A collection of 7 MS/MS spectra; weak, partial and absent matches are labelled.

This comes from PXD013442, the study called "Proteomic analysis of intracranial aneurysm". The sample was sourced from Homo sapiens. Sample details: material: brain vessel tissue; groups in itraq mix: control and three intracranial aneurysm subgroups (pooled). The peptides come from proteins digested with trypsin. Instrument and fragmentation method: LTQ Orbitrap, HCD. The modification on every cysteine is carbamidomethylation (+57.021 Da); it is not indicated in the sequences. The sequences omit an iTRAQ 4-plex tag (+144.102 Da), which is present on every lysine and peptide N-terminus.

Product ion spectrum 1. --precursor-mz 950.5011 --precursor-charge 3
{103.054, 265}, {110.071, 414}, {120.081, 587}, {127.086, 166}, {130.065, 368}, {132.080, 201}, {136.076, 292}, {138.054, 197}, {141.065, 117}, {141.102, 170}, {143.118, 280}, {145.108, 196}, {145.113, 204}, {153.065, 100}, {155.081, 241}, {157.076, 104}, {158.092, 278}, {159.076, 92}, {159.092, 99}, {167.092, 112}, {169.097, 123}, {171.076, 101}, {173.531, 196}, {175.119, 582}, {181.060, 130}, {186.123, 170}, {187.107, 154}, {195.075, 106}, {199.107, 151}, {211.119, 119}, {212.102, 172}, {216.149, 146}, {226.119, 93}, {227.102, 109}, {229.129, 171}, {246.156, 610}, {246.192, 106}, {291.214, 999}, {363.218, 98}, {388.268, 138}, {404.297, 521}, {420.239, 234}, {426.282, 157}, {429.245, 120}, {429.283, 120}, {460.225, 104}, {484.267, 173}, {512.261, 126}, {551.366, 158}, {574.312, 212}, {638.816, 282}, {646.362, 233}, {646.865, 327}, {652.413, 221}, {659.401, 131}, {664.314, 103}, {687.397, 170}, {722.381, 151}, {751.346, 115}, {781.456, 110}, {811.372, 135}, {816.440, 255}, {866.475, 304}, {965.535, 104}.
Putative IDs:
* AFGPGLEPTGCIVDKPAEFTIDAR - fairly high
Calculated monoisotopic mass: 2848.4673 Da | Bond coverage: 10 of 23 | Protein: Filamin-C (FLNC, Q14315) | Observed mass: 2848.481 Da
Peaks accounted for:
{103.054, 265} n/a, {110.071, 414} n/a, {120.081, 587} imm. F, {127.086, 166} n/a, {130.065, 368} n/a, {132.080, 201} n/a, {136.076, 292} n/a, {138.054, 197} n/a, {141.065, 117} n/a, {141.102, 170} n/a, {143.118, 280} n/a, {145.108, 196} tag ion, {145.113, 204} n/a, {153.065, 100} n/a, {155.081, 241} n/a, {157.076, 104} n/a, {158.092, 278} y1-NH3, {159.076, 92} n/a, {159.092, 99} n/a, {167.092, 112} n/a, {169.097, 123} n/a, {171.076, 101} n/a, {173.531, 196} n/a, {175.119, 582} y1, {181.060, 130} n/a, {186.123, 170} n/a, {187.107, 154} n/a, {195.075, 106} n/a, {199.107, 151} n/a, {211.119, 119} n/a, {212.102, 172} internal GPG, {216.149, 146} b1, {226.119, 93} n/a, {227.102, 109} n/a, {229.129, 171} y2-NH3, {246.156, 610} y2, {246.192, 106} n/a, {291.214, 999} n/a, {363.218, 98} b2, {388.268, 138} n/a, {404.297, 521} n/a, {420.239, 234} b3, {426.282, 157} n/a, {429.245, 120} n/a, {429.283, 120} n/a, {460.225, 104} n/a, {484.267, 173} n/a, {512.261, 126} n/a, {551.366, 158} n/a, {574.312, 212} b5, {638.816, 282} n/a, {646.362, 233} y10(2+), {646.865, 327} y10(2+) isotope, {652.413, 221} n/a, {659.401, 131} a6, {664.314, 103} n/a, {687.397, 170} b6, {722.381, 151} y6, {751.346, 115} n/a, {781.456, 110} n/a, {811.372, 135} n/a, {816.440, 255} b7, {866.475, 304} n/a, {965.535, 104} n/a.

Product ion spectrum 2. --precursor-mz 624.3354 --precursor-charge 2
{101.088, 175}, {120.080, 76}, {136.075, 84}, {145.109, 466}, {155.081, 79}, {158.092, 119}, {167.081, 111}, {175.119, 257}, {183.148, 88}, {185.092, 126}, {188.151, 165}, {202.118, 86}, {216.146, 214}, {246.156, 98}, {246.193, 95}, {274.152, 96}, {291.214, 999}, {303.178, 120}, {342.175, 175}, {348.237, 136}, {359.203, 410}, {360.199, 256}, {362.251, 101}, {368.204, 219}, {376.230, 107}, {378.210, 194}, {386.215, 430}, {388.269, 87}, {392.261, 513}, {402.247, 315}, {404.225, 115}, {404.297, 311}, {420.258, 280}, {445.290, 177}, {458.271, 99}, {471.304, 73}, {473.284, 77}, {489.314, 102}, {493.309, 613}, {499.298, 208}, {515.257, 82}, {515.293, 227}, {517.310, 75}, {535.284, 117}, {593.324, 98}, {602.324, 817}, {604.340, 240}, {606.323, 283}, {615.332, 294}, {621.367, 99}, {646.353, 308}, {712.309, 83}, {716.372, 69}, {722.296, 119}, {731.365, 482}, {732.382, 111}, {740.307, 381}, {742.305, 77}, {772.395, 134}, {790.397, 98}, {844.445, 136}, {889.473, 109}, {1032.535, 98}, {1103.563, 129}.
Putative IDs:
* ASTLESGVPSR - high
Calculated monoisotopic mass: 1246.6639 Da | Bond coverage: 9 of 10 | Observed mass: 1246.656 Da
Peaks accounted for:
{101.088, 175} n/a, {120.080, 76} n/a, {136.075, 84} n/a, {145.109, 466} tag ion, {155.081, 79} n/a, {158.092, 119} y1-NH3, {167.081, 111} n/a, {175.119, 257} y1, {183.148, 88} n/a, {185.092, 126} n/a, {188.151, 165} a1, {202.118, 86} n/a, {216.146, 214} b1, {246.156, 98} n/a, {246.193, 95} n/a, {274.152, 96} n/a, {291.214, 999} n/a, {303.178, 120} b2, {342.175, 175} y3-NH3, {348.237, 136} n/a, {359.203, 410} y3, {360.199, 256} n/a, {362.251, 101} n/a, {368.204, 219} n/a, {376.230, 107} a3, {378.210, 194} n/a, {386.215, 430} b3-H2O, {388.269, 87} n/a, {392.261, 513} n/a, {402.247, 315} n/a, {404.225, 115} b3, {404.297, 311} n/a, {420.258, 280} n/a, {445.290, 177} n/a, {458.271, 99} y4, {471.304, 73} n/a, {473.284, 77} n/a, {489.314, 102} a4, {493.309, 613} n/a, {499.298, 208} b4-H2O, {515.257, 82} n/a, {515.293, 227} y5, {517.310, 75} b4, {535.284, 117} n/a, {593.324, 98} n/a, {602.324, 817} y6, {604.340, 240} n/a, {606.323, 283} n/a, {615.332, 294} parent-H2O(2+), {621.367, 99} n/a, {646.353, 308} b5, {712.309, 83} n/a, {716.372, 69} n/a, {722.296, 119} n/a, {731.365, 482} y7, {732.382, 111} n/a, {740.307, 381} n/a, {742.305, 77} n/a, {772.395, 134} b7-H2O, {790.397, 98} n/a, {844.445, 136} y8, {889.473, 109} b8, {1032.535, 98} y10, {1103.563, 129} n/a.

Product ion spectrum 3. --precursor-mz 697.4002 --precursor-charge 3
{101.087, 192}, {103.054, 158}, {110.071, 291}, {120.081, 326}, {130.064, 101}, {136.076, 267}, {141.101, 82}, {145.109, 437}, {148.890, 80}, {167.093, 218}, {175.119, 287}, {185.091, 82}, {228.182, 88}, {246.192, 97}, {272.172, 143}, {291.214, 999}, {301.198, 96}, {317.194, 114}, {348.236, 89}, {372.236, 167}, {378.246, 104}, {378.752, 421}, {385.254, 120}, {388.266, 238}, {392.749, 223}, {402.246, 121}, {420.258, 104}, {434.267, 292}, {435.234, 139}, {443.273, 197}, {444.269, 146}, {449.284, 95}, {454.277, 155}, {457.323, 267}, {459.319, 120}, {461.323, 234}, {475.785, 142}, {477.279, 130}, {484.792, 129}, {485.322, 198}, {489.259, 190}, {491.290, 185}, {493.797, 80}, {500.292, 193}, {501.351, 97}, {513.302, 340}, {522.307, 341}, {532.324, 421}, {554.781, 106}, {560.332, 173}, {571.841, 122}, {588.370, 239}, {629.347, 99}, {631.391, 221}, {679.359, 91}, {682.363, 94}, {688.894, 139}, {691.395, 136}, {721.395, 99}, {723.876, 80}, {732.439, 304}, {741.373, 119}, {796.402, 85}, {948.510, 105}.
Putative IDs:
* NGKPVTTGVSETVFLPR - high
Calculated monoisotopic mass: 2089.1775 Da | Bond coverage: 12 of 16 | Protein: HLA class II histocompatibility antigen, DR alpha chain (HLA-DRA, P01903) | Observed mass: 2089.179 Da
Peaks accounted for:
{101.087, 192} n/a, {103.054, 158} n/a, {110.071, 291} n/a, {120.081, 326} imm. F, {130.064, 101} n/a, {136.076, 267} n/a, {141.101, 82} n/a, {145.109, 437} tag ion, {148.890, 80} n/a, {167.093, 218} n/a, {175.119, 287} y1, {185.091, 82} n/a, {228.182, 88} n/a, {246.192, 97} n/a, {272.172, 143} y2, {291.214, 999} n/a, {301.198, 96} n/a, {317.194, 114} n/a, {348.236, 89} n/a, {372.236, 167} n/a, {378.246, 104} n/a, {378.752, 421} n/a, {385.254, 120} y3, {388.266, 238} n/a, {392.749, 223} b5(2+), {402.246, 121} n/a, {420.258, 104} n/a, {434.267, 292} b6-H2O(2+), {435.234, 139} n/a, {443.273, 197} b6(2+), {444.269, 146} n/a, {449.284, 95} n/a, {454.277, 155} n/a, {457.323, 267} n/a, {459.319, 120} n/a, {461.323, 234} n/a, {475.785, 142} n/a, {477.279, 130} n/a, {484.792, 129} b7-H2O(2+), {485.322, 198} n/a, {489.259, 190} n/a, {491.290, 185} n/a, {493.797, 80} b7(2+), {500.292, 193} n/a, {501.351, 97} n/a, {513.302, 340} b8-H2O(2+), {522.307, 341} b8(2+), {532.324, 421} y4, {554.781, 106} n/a, {560.332, 173} n/a, {571.841, 122} b9(2+), {588.370, 239} b3, {629.347, 99} n/a, {631.391, 221} y5, {679.359, 91} n/a, {682.363, 94} n/a, {688.894, 139} n/a, {691.395, 136} parent-H2O(3+), {721.395, 99} b12-H2O(2+), {723.876, 80} n/a, {732.439, 304} y6, {741.373, 119} n/a, {796.402, 85} n/a, {948.510, 105} y8.

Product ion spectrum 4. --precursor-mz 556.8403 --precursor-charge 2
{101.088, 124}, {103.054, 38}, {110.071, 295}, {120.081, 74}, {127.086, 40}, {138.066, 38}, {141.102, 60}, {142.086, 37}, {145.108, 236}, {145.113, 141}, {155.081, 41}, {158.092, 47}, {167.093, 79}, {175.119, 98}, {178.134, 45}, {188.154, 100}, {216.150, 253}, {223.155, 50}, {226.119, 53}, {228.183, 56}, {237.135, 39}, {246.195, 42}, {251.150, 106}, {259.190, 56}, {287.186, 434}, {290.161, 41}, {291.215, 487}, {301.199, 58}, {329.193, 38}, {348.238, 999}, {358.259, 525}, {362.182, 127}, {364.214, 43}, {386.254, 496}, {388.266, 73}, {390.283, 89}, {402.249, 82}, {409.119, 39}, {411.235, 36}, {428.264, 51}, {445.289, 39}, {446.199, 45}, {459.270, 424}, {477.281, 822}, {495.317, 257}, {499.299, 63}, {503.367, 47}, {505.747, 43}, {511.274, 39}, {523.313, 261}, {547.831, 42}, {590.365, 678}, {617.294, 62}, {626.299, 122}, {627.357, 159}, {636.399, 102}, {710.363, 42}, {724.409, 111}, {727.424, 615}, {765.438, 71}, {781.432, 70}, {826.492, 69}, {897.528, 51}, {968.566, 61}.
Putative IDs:
* AAVHLEGK - high
Calculated monoisotopic mass: 1111.6593 Da | Bond coverage: 7 of 7 | Protein: Vinculin (VCL, P18206) | Observed mass: 1111.666 Da
Peaks accounted for:
{101.088, 124} n/a, {103.054, 38} n/a, {110.071, 295} imm. H, {120.081, 74} n/a, {127.086, 40} n/a, {138.066, 38} n/a, {141.102, 60} n/a, {142.086, 37} n/a, {145.108, 236} n/a, {145.113, 141} n/a, {155.081, 41} n/a, {158.092, 47} n/a, {167.093, 79} n/a, {175.119, 98} n/a, {178.134, 45} n/a, {188.154, 100} a1, {216.150, 253} b1, {223.155, 50} internal HL-CO, {226.119, 53} n/a, {228.183, 56} n/a, {237.135, 39} internal VH, {246.195, 42} n/a, {251.150, 106} internal HL, {259.190, 56} a2, {287.186, 434} b2, {290.161, 41} n/a, {291.215, 487} y1, {301.199, 58} n/a, {329.193, 38} n/a, {348.238, 999} y2, {358.259, 525} a3, {362.182, 127} n/a, {364.214, 43} y5(2+), {386.254, 496} b3, {388.266, 73} n/a, {390.283, 89} n/a, {402.249, 82} n/a, {409.119, 39} n/a, {411.235, 36} n/a, {428.264, 51} n/a, {445.289, 39} n/a, {446.199, 45} n/a, {459.270, 424} y3-H2O, {477.281, 822} y3, {495.317, 257} a4, {499.299, 63} n/a, {503.367, 47} n/a, {505.747, 43} n/a, {511.274, 39} n/a, {523.313, 261} b4, {547.831, 42} parent-H2O(2+), {590.365, 678} y4, {617.294, 62} n/a, {626.299, 122} n/a, {627.357, 159} n/a, {636.399, 102} b5, {710.363, 42} n/a, {724.409, 111} n/a, {727.424, 615} y5, {765.438, 71} b6, {781.432, 70} n/a, {826.492, 69} y6, {897.528, 51} y7, {968.566, 61} n/a.

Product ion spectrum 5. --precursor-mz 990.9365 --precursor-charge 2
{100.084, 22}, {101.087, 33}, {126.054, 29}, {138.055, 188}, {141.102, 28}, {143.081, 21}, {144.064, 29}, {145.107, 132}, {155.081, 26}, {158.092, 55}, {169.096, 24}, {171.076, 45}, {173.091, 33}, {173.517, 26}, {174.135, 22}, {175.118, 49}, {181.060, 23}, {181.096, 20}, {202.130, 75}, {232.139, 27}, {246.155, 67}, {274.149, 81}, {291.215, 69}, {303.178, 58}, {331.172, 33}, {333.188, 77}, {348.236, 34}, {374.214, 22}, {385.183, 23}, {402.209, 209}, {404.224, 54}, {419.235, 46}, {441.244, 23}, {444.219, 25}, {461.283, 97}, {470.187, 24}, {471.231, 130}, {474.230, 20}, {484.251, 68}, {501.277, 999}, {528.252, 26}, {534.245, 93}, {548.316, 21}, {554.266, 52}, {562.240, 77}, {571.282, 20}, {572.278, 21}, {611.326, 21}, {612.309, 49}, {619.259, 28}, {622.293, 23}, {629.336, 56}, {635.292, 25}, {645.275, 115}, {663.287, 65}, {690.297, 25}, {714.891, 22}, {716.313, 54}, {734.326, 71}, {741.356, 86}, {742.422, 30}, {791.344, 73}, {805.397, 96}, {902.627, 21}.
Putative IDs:
* EQCTAGAGCCLQPATGR - high
Calculated monoisotopic mass: 1979.8734 Da | Bond coverage: 13 of 16 | Protein: Tenascin (TNC, P24821) | Observed mass: 1979.858 Da
Peaks accounted for:
{100.084, 22} n/a, {101.087, 33} n/a, {126.054, 29} n/a, {138.055, 188} n/a, {141.102, 28} internal PA-CO, {143.081, 21} n/a, {144.064, 29} n/a, {145.107, 132} tag ion, {155.081, 26} internal TA-H2O, {158.092, 55} y1-NH3, {169.096, 24} internal PA, {171.076, 45} n/a, {173.091, 33} internal TA, {173.517, 26} n/a, {174.135, 22} n/a, {175.118, 49} y1, {181.060, 23} n/a, {181.096, 20} n/a, {202.130, 75} n/a, {232.139, 27} y2, {246.155, 67} a1, {274.149, 81} b1, {291.215, 69} n/a, {303.178, 58} n/a, {331.172, 33} n/a, {333.188, 77} y3, {348.236, 34} n/a, {374.214, 22} a2, {385.183, 23} b2-NH3, {402.209, 209} b2, {404.224, 54} y4, {419.235, 46} n/a, {441.244, 23} n/a, {444.219, 25} n/a, {461.283, 97} n/a, {470.187, 24} n/a, {471.231, 130} n/a, {474.230, 20} n/a, {484.251, 68} y5-NH3, {501.277, 999} y5, {528.252, 26} n/a, {534.245, 93} a3, {548.316, 21} n/a, {554.266, 52} n/a, {562.240, 77} b3, {571.282, 20} n/a, {572.278, 21} n/a, {611.326, 21} y6-H2O, {612.309, 49} y6-NH3, {619.259, 28} n/a, {622.293, 23} n/a, {629.336, 56} y6, {635.292, 25} a4, {645.275, 115} b4-H2O, {663.287, 65} b4, {690.297, 25} n/a, {714.891, 22} n/a, {716.313, 54} b5-H2O, {734.326, 71} b5, {741.356, 86} n/a, {742.422, 30} y7, {791.344, 73} b6, {805.397, 96} n/a, {902.627, 21} n/a.

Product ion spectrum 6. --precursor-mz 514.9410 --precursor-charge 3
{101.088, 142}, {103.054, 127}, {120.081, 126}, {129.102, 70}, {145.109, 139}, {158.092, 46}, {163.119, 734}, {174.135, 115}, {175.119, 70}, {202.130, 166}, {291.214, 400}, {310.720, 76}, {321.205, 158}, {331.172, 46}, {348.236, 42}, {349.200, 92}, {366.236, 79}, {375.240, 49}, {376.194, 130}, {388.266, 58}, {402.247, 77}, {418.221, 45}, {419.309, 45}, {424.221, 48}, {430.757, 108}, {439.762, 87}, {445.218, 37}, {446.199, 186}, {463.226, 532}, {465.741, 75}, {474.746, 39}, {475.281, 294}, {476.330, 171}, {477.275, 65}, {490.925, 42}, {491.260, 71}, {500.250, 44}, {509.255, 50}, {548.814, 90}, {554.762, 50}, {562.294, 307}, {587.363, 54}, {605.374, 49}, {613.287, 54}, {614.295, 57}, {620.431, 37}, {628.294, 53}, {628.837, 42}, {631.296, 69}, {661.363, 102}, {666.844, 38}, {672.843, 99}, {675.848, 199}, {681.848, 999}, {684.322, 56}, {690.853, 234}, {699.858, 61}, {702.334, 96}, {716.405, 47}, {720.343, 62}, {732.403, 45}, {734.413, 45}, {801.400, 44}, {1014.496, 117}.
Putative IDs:
* AFYSDVIAEDLR - low
Observed mass: 1541.801 Da
Peaks accounted for:
{101.088, 142} n/a, {103.054, 127} n/a, {120.081, 126} imm. F, {129.102, 70} n/a, {145.109, 139} tag ion, {158.092, 46} y1-NH3, {163.119, 734} n/a, {174.135, 115} n/a, {175.119, 70} y1, {202.130, 166} n/a, {291.214, 400} n/a, {310.720, 76} n/a, {321.205, 158} n/a, {331.172, 46} n/a, {348.236, 42} n/a, {349.200, 92} n/a, {366.236, 79} n/a, {375.240, 49} n/a, {376.194, 130} n/a, {388.266, 58} n/a, {402.247, 77} n/a, {418.221, 45} n/a, {419.309, 45} n/a, {424.221, 48} n/a, {430.757, 108} n/a, {439.762, 87} n/a, {445.218, 37} n/a, {446.199, 186} n/a, {463.226, 532} n/a, {465.741, 75} y8(2+), {474.746, 39} n/a, {475.281, 294} n/a, {476.330, 171} n/a, {477.275, 65} n/a, {490.925, 42} n/a, {491.260, 71} n/a, {500.250, 44} y9-H2O(2+), {509.255, 50} y9(2+), {548.814, 90} n/a, {554.762, 50} n/a, {562.294, 307} n/a, {587.363, 54} n/a, {605.374, 49} n/a, {613.287, 54} n/a, {614.295, 57} n/a, {620.431, 37} n/a, {628.294, 53} n/a, {628.837, 42} n/a, {631.296, 69} n/a, {661.363, 102} n/a, {666.844, 38} n/a, {672.843, 99} n/a, {675.848, 199} n/a, {681.848, 999} n/a, {684.322, 56} n/a, {690.853, 234} n/a, {699.858, 61} n/a, {702.334, 96} n/a, {716.405, 47} y6, {720.343, 62} n/a, {732.403, 45} n/a, {734.413, 45} n/a, {801.400, 44} n/a, {1014.496, 117} n/a.

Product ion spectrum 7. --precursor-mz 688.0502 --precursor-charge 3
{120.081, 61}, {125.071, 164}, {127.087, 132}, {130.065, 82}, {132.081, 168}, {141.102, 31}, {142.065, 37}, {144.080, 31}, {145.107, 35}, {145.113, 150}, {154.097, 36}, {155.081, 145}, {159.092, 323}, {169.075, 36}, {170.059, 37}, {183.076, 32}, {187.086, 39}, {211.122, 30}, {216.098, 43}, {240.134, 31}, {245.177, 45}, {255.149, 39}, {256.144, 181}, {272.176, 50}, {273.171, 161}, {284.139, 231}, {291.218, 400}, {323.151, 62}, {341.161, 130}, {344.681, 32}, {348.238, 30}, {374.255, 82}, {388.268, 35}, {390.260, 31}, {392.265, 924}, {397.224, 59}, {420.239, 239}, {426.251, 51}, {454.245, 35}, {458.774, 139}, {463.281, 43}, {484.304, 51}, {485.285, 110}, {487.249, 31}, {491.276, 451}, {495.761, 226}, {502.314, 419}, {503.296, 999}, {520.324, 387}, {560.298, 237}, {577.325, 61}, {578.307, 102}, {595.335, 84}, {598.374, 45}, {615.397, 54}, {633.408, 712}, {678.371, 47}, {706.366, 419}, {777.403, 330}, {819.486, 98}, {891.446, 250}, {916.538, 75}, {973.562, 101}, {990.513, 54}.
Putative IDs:
* QFASQANVVGPWIQTK - high
Calculated monoisotopic mass: 2061.1251 Da | Bond coverage: 15 of 15 | Protein: Alpha-actinin-4 (ACTN4, O43707) | Observed mass: 2061.129 Da
Peaks accounted for:
{120.081, 61} imm. F, {125.071, 164} n/a, {127.087, 132} internal GP-CO, {130.065, 82} n/a, {132.081, 168} n/a, {141.102, 31} n/a, {142.065, 37} n/a, {144.080, 31} n/a, {145.107, 35} n/a, {145.113, 150} n/a, {154.097, 36} n/a, {155.081, 145} internal GP, {159.092, 323} imm. W, {169.075, 36} n/a, {170.059, 37} n/a, {183.076, 32} n/a, {187.086, 39} n/a, {211.122, 30} n/a, {216.098, 43} internal SQ, {240.134, 31} n/a, {245.177, 45} a1, {255.149, 39} n/a, {256.144, 181} internal PW-CO, {272.176, 50} n/a, {273.171, 161} b1, {284.139, 231} internal PW, {291.218, 400} y1, {323.151, 62} n/a, {341.161, 130} internal GPW, {344.681, 32} n/a, {348.238, 30} n/a, {374.255, 82} y2-H2O, {388.268, 35} n/a, {390.260, 31} n/a, {392.265, 924} y2, {397.224, 59} internal PWI, {420.239, 239} b2, {426.251, 51} n/a, {454.245, 35} internal GPWI, {458.774, 139} y6(2+), {463.281, 43} a3, {484.304, 51} n/a, {485.285, 110} n/a, {487.249, 31} n/a, {491.276, 451} b3, {495.761, 226} n/a, {502.314, 419} y3-H2O, {503.296, 999} y3-NH3, {520.324, 387} y3, {560.298, 237} b4-H2O, {577.325, 61} n/a, {578.307, 102} b4, {595.335, 84} n/a, {598.374, 45} n/a, {615.397, 54} y4-H2O, {633.408, 712} y4, {678.371, 47} a5, {706.366, 419} b5, {777.403, 330} b6, {819.486, 98} y5, {891.446, 250} b7, {916.538, 75} y6, {973.562, 101} y7, {990.513, 54} b8.